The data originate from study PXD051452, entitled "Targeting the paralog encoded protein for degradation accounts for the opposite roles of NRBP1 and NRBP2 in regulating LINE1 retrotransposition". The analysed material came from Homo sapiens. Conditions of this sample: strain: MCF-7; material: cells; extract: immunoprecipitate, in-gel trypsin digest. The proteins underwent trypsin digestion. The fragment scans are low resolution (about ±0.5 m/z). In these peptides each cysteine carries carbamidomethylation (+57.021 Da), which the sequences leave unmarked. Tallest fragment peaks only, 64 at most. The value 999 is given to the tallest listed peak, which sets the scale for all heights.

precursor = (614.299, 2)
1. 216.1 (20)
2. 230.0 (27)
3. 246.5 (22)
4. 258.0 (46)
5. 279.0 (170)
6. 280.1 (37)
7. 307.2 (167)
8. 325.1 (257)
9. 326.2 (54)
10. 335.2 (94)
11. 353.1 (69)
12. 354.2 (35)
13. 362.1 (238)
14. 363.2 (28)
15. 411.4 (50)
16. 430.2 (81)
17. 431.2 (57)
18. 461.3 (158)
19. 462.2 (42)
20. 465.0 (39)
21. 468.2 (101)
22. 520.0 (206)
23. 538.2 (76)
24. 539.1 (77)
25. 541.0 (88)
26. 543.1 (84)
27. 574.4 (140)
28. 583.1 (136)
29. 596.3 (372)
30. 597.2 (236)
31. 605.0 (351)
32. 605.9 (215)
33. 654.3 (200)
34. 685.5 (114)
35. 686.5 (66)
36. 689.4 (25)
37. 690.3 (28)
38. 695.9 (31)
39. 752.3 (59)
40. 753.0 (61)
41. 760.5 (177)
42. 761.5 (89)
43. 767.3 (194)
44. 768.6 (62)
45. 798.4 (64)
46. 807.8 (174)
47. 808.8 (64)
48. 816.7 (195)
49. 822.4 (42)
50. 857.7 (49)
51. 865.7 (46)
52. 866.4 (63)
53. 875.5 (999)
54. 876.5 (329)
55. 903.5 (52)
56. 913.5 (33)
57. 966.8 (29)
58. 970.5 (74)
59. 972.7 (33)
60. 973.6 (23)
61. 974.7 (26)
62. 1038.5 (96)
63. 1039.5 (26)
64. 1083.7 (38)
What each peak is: 325.1 a2 | 335.2 b2-18 | 353.1 b2 | 362.1 y3 | 363.2 y3 isotope | 461.3 y4 | 462.2 y4 isotope | 468.2 b3 | 520.0 y9^2 | 574.4 y5 | 583.1 b4 | 605.0 prec-18^2 | 654.3 b5 | 760.5 y7 | 761.5 y7 isotope | 767.3 b6 | 866.4 b7 | 875.5 y8 | 876.5 y8 isotope | 1038.5 y9 | 1039.5 y9 isotope
Match: (ac)-FYDDAIVSQK
Conf.: 0.90
Modified residues: acetylation on the N-terminus; Monoisotopic mass: 1226.5819 Da; Backbone bonds with an ion: 7 of 9; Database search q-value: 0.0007; Protein's organism: Homo sapiens